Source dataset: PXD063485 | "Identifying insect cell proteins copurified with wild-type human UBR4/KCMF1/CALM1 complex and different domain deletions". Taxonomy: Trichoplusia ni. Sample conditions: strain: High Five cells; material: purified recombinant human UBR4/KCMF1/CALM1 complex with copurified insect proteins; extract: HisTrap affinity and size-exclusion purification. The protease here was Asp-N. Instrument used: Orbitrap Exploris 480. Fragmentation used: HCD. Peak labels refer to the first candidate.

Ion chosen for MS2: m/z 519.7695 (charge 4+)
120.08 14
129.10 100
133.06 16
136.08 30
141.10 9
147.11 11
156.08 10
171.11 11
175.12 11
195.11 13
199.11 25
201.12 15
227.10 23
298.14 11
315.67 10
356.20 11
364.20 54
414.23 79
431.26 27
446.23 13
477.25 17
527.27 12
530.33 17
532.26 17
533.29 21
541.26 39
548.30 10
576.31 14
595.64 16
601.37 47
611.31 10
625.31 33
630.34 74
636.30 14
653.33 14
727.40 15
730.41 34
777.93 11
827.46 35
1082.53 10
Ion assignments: y1 (147.11), y4 (431.26), y5 (530.33), y6 (601.37), y7 (730.41), y8 (827.46), y8(2+) (414.23), b6 (636.30), b10(2+) (541.26), b12(2+) (625.31), y1-H2O (129.10), b2-NH3 (199.11), b10-H2O(2+) (532.26), int(AV) (171.11), int(EP) (227.10), int(EPA) (298.14), int(AVGQ) (356.20), immonium F (120.08)
Possible sequences:
* KSESGFKSTEPAPEAVGQVK (confidence 90%)
Formula: C90H146N24O32
Error: -2.2 ppm
Matched intensity: 57%
Backbone bonds with an ion: 8 of 19
Protein: Cyclin-dependent kinase 12 (LOC113492083, A0A7E5VA88)
Position in protein: 860-879
Species: Trichoplusia ni
Precursor neutral mass: 2075.049 Da
Termini: one end was not made by the enzyme
Residues whose order the peaks leave open: K1-F6, K7-E10, P11-A12, G17-V19